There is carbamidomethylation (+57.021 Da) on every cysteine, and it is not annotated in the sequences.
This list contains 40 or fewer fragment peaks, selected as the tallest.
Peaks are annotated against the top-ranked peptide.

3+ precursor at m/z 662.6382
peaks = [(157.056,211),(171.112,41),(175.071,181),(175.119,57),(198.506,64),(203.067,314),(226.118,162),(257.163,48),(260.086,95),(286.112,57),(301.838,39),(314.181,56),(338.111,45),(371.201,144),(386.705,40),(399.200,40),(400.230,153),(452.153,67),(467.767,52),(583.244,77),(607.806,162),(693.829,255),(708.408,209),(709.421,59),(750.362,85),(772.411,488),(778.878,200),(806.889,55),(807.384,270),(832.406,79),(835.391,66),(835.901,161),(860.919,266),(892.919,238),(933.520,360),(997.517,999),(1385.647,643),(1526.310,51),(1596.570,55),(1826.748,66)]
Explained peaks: 175.119 y1+ | 400.230 y4+ | 772.411 y7+ | 386.705 y7++ | 997.517 y9+ | 1385.647 y13+ | 806.889 y16++ | 835.391 y17++ | 203.067 b2+ | 260.086 b3+ | 933.520 y9-CH4SO+ | 583.244 b8-H2O+ | 175.071 a2+ | 171.112 int GL | 226.118 int PQ
Candidate: SDGGGGGLGDSEPQPM(+15.99)KGPAR (90%)
PTMs: oxidation on M16; Molecular formula: C79H128N26O32S; Share of listed intensity explained: 56%; Cleavages seen: 9 of 20; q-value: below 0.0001; Taxon: Sordaria macrospora; Precursor neutral mass: 1984.893 Da; Order taken from the database: S1-D2, G6-L8, G9-E12, P13-Q14, P15-K17, G18-A20

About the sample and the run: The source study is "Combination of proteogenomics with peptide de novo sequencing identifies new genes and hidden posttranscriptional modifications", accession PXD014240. Sampled organism(s): Sordaria macrospora. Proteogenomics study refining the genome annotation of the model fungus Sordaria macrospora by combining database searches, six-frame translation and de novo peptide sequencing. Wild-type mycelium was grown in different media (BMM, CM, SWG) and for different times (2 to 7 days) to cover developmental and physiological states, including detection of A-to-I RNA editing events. Recorded for this sample: strain: R19027 (wild type); genotype: wild type; genome: PRJNA391581; material: mycelium; time: 7 days; medium: BMM liquid medium; method: trypsin digestion, pH 8. enzyme=trypsin.